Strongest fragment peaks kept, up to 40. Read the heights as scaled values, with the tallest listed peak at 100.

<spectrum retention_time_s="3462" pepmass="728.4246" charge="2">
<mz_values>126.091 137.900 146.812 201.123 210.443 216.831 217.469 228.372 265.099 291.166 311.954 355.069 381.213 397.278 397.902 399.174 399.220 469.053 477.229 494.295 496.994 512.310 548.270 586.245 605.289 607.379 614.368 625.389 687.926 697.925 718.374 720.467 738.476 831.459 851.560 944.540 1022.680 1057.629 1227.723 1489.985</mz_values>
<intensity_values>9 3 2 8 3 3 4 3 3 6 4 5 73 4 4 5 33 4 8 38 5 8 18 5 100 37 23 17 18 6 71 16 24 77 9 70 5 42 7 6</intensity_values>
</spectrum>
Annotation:
* 605.29 = y7
* 831.46 = y9
* 381.21 = b3-H2O
* 718.37 = y8
* 944.54 = y10
* 1057.63 = y11
* 494.30 = b4-H2O
* 607.38 = b5-H2O
* 399.22 = b3
* 738.48 = b6
* 614.37 = y12++
* 548.27 = y6
* 625.39 = b5
* 720.47 = b6-H2O
* 851.56 = b7
* 126.09 = immonium K(ac)-NH3
* 201.12 = a2
* 512.31 = b4
* 477.23 = y5
* 1227.72 = y12
* 291.17 = y3
* 397.28 = int K(ac)LL
Possible peptides:
1. EVK(ac)LLLLGAGESGK (prob. 0.60)
2. (ac)-EVKLLLLGAGESGK (prob. 0.35)
These differ only in where the modification sits.
Neutral mass: 1454.835 Da

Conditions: The sample was obtained from Homo sapiens. Proteins were digested with trypsin. Acquired with HCD fragmentation.